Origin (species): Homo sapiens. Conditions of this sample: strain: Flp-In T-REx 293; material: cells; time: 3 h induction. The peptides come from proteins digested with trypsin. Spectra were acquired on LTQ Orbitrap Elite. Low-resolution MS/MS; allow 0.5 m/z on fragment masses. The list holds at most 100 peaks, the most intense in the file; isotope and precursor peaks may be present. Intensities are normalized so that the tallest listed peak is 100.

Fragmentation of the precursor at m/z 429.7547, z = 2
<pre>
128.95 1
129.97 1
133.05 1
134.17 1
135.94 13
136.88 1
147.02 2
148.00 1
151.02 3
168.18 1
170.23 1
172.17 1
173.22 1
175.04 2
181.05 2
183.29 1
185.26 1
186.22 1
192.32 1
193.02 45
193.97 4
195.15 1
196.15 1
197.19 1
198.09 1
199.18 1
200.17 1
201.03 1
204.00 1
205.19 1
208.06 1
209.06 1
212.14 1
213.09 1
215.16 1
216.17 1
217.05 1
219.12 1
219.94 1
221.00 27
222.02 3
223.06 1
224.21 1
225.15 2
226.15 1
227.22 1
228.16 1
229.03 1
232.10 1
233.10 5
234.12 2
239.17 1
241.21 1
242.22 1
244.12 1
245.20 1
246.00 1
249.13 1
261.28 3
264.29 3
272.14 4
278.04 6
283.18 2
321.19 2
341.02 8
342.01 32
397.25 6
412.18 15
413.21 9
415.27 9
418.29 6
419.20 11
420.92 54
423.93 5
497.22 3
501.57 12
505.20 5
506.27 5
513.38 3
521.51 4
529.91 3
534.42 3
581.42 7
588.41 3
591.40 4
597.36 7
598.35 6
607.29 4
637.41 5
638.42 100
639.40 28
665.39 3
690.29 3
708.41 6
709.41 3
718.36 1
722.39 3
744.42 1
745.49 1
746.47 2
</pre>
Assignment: GYGFGLIK(+4)
Match confidence: 90%
Other candidates: none in contention
Mods: a SILAC label on K8
Formula: C42H59[2H]4N9O10
Calculated monoisotopic mass: 857.4949 Da
Mass error: -0.1 ppm
Matched intensity: 54%
Backbone bonds with an ion: 4 of 7
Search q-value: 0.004
Protein match: Non-selective voltage-gated ion channel VDAC1 (VDAC1, P21796)
Organism: Homo sapiens
Peak assignments: y2 at 264.29, y5 at 581.42, y6 at 638.42, b2 at 221.00, b3 at 278.04, b7 at 708.41, b7-H2O at 690.29, a2 at 193.02, precursor-H2O++ at 420.92, imm Y at 135.94, y6 isotope at 639.40, b7 isotope at 709.41